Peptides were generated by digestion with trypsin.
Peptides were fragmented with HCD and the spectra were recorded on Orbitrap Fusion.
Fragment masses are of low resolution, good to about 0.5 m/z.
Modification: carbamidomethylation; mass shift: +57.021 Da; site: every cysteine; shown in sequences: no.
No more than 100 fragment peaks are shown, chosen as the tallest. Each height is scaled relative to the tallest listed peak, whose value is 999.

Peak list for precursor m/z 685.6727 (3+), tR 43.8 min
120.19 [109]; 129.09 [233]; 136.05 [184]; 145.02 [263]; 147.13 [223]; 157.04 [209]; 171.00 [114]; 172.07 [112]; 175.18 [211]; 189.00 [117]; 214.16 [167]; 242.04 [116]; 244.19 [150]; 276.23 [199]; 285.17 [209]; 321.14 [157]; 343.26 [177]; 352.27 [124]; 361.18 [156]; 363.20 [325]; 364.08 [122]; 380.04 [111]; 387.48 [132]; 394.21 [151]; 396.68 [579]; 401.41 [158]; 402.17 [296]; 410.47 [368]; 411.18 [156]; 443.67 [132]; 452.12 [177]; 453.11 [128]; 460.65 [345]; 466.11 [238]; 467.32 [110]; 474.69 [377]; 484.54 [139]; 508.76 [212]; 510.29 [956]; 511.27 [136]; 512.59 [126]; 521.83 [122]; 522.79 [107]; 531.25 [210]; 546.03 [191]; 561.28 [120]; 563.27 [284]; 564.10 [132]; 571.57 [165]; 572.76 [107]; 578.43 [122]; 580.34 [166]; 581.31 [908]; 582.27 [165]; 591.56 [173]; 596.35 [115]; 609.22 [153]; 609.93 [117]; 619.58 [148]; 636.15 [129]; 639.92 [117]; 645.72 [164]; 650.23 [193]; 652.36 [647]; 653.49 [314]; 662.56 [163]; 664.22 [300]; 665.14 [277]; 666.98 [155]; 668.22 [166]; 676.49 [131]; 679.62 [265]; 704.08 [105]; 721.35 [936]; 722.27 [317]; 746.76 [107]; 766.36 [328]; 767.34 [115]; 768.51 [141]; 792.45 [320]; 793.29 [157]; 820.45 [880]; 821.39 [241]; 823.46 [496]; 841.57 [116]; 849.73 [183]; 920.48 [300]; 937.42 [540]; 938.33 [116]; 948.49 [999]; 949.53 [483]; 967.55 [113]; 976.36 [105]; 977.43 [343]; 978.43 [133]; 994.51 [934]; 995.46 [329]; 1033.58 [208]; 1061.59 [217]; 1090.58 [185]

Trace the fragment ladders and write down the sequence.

The precursor has m/z 685.6727 and charge 3+, which gives a neutral mass of 2053.996 Da.

We read the y series from the C-terminus, starting from water plus a proton (19.018):
y1 175.18: +156.16 = R
y2 276.23: +101.05 = T
y3 363.20: +86.97 = S
y4 510.29: +147.09 = F
y5 581.31: +71.02 = A
y6 652.36: +71.05 = A
y7 766.36: +114.00 = N
y8 823.46: +57.10 = G
y9 937.42: +113.96 = N
y10 994.51: +57.09 = G
Last y -> MH+ (whole peptide): 1060.49 = a stretch of undetermined residues

b fragments, read from the N-terminus, starting with one proton (1.007):
b ion 563.27: +562.26 = a stretch of undetermined residues
b ion 664.22: +100.95 = T
b ion 721.35: +57.13 = G
b ion 820.45: +99.10 = V
b ion 948.49: +128.04 = K/Q
b ion 1061.59: +113.10 = L/I

What the steps support is (562.26 Da)TGV(K/Q)LGNGNAAFSTR; they leave the rest open. Mass does not tell L from I, so L stands for either.

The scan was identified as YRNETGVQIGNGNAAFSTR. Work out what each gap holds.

562.26: YRNE, 562.250 by calculation
The peptide's calculated mass is 2053.993 Da.

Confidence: firm
Peak annotations:
175.18 y1
276.23 y2
363.20 y3
510.29 y4
581.31 y5
652.36 y6
766.36 y7
823.46 y8
937.42 y9
994.51 y10
563.27 b4
664.22 b5
721.35 b6
361.18 b6++
820.45 b7
948.49 b8
474.69 b8++
1061.59 b9
531.25 b9++
920.48 a8 or y9-NH3
120.19 immonium F
136.05 immonium Y
511.27 y4 M+1
564.10 b4 M+1
582.27 y5 M+1
653.49 y6 M+1
722.27 b6 M+1
767.34 y7 M+1
821.39 b7 M+1
938.33 y9 M+1
949.53 b8 M+1
995.46 y10 M+1